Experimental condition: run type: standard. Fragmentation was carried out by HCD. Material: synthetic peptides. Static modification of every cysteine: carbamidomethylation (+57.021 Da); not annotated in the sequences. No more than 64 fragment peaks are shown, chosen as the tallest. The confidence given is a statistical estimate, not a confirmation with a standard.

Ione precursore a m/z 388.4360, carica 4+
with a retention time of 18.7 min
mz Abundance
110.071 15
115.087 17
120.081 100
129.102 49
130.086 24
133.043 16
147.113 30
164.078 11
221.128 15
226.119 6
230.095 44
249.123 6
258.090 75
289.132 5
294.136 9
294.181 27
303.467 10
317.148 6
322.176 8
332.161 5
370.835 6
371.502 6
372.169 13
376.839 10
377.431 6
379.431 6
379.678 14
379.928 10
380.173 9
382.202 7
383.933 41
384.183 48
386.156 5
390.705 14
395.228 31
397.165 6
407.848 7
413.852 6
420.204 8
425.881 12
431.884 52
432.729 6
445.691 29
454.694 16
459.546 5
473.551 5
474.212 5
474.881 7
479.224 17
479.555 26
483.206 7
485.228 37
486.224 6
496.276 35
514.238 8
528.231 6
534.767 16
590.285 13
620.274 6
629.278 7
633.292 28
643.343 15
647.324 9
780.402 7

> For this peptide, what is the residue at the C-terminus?
Residue: lysine (K).

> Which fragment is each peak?
147.11 -> y(1) +K; 294.18 -> y(2) +F; 395.23 -> y(3) +T; 496.28 -> y(4) +T; 643.34 -> y(5) +F; 322.18 -> y(5)++; 780.40 -> y(6) +H; 390.71 -> y(6)++; 534.77 -> y(8)++ +CK; 647.32 -> y(10)++ +PQ; 431.88 -> y(10)+++; 485.23 -> y(11)+++ +C; 258.09 -> b(2) +PC; 483.21 -> b(4) +PQ; 454.69 -> b(7)++ +CKH; 303.47 -> b(7)+++; 528.23 -> b(8)++ +F; 629.28 -> b(10)++ +TT; 129.10 -> y(1)-H2O; 130.09 -> y(1)-NH3; 590.29 -> y(9)-NH3++; 445.69 -> b(7)-H2O++; 620.27 -> b(10)-H2O++; 230.10 -> a(2); 383.93 -> p-H2O++++; 384.18 -> p-NH3++++; 221.13 -> int. FT-CO; 226.12 -> int. PQ; 249.12 -> int. FT; 289.13 -> int. CK; 110.07 -> Imm-H; 120.08 -> Imm-F; 133.04 -> Imm-C(cam)

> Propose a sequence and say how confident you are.
PCPQCKHFTTFK
Conf.: secure

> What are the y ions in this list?
y1, y2, y3, y4, y5, y6, y8, y10 and y11.

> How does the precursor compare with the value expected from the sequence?
The calculated value is m/z 388.4365, and the resulting error is -1.3 ppm.

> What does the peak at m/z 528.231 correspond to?
The m/z 528.231 peak is b(8)++, meaning the first 8 residues (PCPQCKHF), charge 2+.